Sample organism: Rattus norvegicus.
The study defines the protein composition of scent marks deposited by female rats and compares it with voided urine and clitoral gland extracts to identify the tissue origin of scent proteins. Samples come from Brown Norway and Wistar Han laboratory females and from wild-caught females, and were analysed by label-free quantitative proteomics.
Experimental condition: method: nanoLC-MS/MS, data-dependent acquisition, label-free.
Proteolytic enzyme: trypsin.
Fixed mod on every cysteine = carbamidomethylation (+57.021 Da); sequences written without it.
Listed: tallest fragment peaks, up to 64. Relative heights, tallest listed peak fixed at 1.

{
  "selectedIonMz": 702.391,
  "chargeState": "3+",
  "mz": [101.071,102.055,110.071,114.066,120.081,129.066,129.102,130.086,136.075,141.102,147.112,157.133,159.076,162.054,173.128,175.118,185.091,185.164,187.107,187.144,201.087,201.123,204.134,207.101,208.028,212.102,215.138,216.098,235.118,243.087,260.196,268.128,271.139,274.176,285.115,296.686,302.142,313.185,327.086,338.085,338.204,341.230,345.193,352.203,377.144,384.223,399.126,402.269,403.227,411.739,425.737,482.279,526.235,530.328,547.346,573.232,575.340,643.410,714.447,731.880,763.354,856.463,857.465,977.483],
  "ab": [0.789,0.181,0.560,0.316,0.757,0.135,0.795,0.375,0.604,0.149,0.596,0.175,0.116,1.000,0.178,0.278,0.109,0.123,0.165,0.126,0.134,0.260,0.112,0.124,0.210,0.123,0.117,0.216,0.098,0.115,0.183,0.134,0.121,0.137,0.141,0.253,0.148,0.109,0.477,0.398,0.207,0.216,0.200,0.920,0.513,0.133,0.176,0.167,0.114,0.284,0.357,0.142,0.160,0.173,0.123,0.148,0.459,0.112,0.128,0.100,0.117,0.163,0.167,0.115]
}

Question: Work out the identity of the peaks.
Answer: 147.112 is y1 +K, 260.196 is y2 +I, 402.269 is y4 +AA, 530.328 is y5 +Q, 643.410 is y6 +I, 714.447 is y7 +A, 341.230 is b3 +AIR, 575.340 is b5 +PH, 352.203 is b6^2+ +Q, 425.737 is b7^2+ +F, 482.279 is b8^2+ +L, 731.880 is b13^2+, 129.102 is y1-18, 130.086 is y1-17, 157.133 is a2, 547.346 is a5, 271.139 is internal QAA, 313.185 is internal AIQ, 384.223 is internal AIQA, 101.071 is Imm-Q, 102.055 is Imm-E, 110.071 is Imm-H, 120.081 is Imm-F

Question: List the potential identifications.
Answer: AIRPHQFLGNQEAIQAAIK - 99%

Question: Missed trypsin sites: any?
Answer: Count: 0.

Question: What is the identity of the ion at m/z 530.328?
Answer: m/z 530.328 represents y5, namely the last 5 residues (QAAIK), charge 1+.

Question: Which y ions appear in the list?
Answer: y1, y2, y4, y5, y6 and y7.

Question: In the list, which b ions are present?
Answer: b3, b5, b6, b7, b8 and b13.